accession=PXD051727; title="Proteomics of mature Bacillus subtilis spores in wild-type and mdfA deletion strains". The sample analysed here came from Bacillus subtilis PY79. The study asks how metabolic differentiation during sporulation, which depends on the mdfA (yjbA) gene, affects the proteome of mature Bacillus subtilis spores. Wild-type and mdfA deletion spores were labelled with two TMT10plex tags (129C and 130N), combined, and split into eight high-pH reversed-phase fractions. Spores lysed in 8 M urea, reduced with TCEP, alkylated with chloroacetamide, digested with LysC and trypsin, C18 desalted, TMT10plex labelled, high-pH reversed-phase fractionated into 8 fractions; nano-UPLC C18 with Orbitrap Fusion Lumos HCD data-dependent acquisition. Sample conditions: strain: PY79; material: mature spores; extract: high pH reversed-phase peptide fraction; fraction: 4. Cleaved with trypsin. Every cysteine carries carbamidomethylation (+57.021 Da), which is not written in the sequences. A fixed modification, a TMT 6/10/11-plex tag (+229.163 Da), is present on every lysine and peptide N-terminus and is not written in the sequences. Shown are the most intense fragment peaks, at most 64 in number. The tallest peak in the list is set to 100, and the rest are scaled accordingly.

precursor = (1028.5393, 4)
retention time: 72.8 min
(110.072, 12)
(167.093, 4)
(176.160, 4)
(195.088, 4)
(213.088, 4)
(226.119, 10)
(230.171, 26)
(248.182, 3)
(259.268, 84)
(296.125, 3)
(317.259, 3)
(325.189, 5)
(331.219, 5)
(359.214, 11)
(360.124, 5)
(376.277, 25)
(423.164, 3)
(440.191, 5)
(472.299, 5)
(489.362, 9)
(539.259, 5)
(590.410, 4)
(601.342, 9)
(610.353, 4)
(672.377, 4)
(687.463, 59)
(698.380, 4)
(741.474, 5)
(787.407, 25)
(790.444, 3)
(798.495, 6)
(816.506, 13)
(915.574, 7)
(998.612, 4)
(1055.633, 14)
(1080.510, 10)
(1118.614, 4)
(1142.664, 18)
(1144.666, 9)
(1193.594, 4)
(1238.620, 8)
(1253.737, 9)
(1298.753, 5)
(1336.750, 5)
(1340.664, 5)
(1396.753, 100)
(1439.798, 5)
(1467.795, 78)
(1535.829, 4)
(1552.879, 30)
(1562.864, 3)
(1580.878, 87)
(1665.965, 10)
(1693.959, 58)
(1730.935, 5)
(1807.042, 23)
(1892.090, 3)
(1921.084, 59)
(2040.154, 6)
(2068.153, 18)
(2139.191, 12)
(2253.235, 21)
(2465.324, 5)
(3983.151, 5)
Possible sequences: {"EIEADKHDAIILNFANPDM(+15.99)VGHSGM(+15.99)VEPTIK": "very high"}
Modified residues: oxidation on M19 and oxidation on M25 | Chemical formula: C172[13C]12H295N42[15N]3O56S2 | Calculated monoisotopic mass: 4110.1374 Da | Mass error: -2.3 ppm | Share of listed intensity explained: 81% | Bonds covered: 22 of 30 | From protein: 2,3-bisphosphoglycerate-independent phosphoglycerate mutase (gpmI, P39773) | Organism: Bacillus subtilis | Precursor neutral mass: 4110.128 Da
Marked peaks:
ion	m/z
immonium H	110.072
internal-GH-CO	167.093
internal-GH	195.088
internal-PD	213.088
cleaved tag	230.171
a1	331.219
b1	359.214
internal-PDM(+15.99)	360.124
y1	376.277
b2	472.299
y2	489.362
y3	590.410
b3	601.342
internal-DKH	610.353
b4	672.377
y4	687.463
b5	787.407
y5-H2O	798.495
y5	816.506
y6	915.574
y7-CH4SO	998.612
y8-CH4SO	1055.633
b16-NH3++	1118.614
y9-CH4SO	1142.664
b6	1144.666
y11-CH4SO	1336.750
b8	1396.753
a9	1439.798
b9	1467.795
a10	1552.879
b10-H2O	1562.864
b10	1580.878
a11	1665.965
b11	1693.959
b12	1807.042
b13	1921.084
a14	2040.154
b14	2068.153
b15	2139.191
b16	2253.235
b18	2465.324